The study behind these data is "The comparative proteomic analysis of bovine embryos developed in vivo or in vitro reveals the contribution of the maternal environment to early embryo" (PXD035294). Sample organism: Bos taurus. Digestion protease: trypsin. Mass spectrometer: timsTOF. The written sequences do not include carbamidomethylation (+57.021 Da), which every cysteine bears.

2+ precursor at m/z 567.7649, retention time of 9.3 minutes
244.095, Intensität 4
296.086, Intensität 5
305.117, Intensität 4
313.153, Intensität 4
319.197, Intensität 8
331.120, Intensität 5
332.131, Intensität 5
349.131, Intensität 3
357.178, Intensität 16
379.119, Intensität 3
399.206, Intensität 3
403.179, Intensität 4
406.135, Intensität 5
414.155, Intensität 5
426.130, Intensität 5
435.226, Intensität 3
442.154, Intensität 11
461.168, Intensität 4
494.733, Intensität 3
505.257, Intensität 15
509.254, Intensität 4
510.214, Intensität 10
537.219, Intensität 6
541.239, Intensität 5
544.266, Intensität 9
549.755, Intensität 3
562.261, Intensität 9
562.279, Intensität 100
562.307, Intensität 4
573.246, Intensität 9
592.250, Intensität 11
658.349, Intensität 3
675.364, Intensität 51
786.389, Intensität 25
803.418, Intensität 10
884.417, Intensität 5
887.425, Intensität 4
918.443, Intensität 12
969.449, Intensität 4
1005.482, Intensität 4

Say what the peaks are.
y3 = 319.197; y5 = 505.257; y6 = 562.279; y7 = 675.364; y8 = 803.418; y9 = 918.443; y10 = 1005.482; b5 = 573.246; y6-18 = 544.266; y8-17 = 786.389; y10-17^2 = 494.733; b4-18 = 442.154; internal SDQ = 331.120

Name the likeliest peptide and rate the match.
1. ESDQLGADATK, almost certain

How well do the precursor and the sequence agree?
Since the calculated m/z is 567.7673, the error works out to -4.2 ppm.

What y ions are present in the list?
y3, y5, y6, y7, y8, y9 and y10.

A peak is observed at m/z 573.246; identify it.
Peak m/z 573.246 -> b5: the first 5 residues (ESDQL), charge 1+.